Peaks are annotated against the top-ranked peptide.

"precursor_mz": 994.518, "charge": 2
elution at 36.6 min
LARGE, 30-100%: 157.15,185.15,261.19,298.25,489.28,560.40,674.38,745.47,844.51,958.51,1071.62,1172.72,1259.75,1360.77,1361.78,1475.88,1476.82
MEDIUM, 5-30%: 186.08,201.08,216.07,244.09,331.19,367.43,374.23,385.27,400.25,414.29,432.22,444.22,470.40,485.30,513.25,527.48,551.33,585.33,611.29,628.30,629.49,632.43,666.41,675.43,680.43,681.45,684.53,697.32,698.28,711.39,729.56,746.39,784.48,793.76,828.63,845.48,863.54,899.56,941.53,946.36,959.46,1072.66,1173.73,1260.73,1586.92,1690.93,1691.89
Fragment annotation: [(261.19, "y2"), (374.23, "y3"), (489.28, "y4"), (560.40, "y5"), (674.38, "y6"), (745.47, "y7"), (844.51, "y8"), (958.51, "y9"), (1071.62, "y10"), (1172.72, "y11"), (1259.75, "y12"), (1360.77, "y13"), (1475.88, "y14"), (1690.93, "y16"), (185.15, "b2"), (298.25, "b3"), (385.27, "b4"), (513.25, "b5"), (628.30, "b6"), (244.09, "y2-NH3"), (941.53, "y9-NH3"), (527.48, "y10-H2O^2+"), (611.29, "b6-NH3"), (711.39, "b7-H2O"), (899.56, "b9-H2O"), (157.15, "a2"), (485.30, "a5"), (729.56, "b7 or y14-H2O^2+"), (629.49, "b6 iso1"), (675.43, "y6 iso1"), (746.39, "y7 iso1"), (845.48, "y8 iso1"), (959.46, "y9 iso1"), (1072.66, "y10 iso1"), (1173.73, "y11 iso1"), (1260.73, "y12 iso1"), (1361.78, "y13 iso1"), (1476.82, "y14 iso1"), (1691.89, "y16 iso1")]
Shortlist: {"ALLSQDTSTINVANADINK": "99%"}
PTMs: none
Theoretical neutral mass: 1987.0222 Da
Explained intensity: 79%
Cleavages seen: 16 of 18
Source protein: Glucanase (Ccel_0732, B8I7V4)
Organism: Ruminiclostridium cellulolyticum
Precursor neutral mass: 1987.021 Da
Order taken from the database: A1-L2, N18-K19

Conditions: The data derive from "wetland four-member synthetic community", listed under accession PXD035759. The digestion used trypsin. Fragmentation was carried out by HCD, with LTQ Orbitrap Elite as the instrument. Fragment tolerance: 0.5 m/z.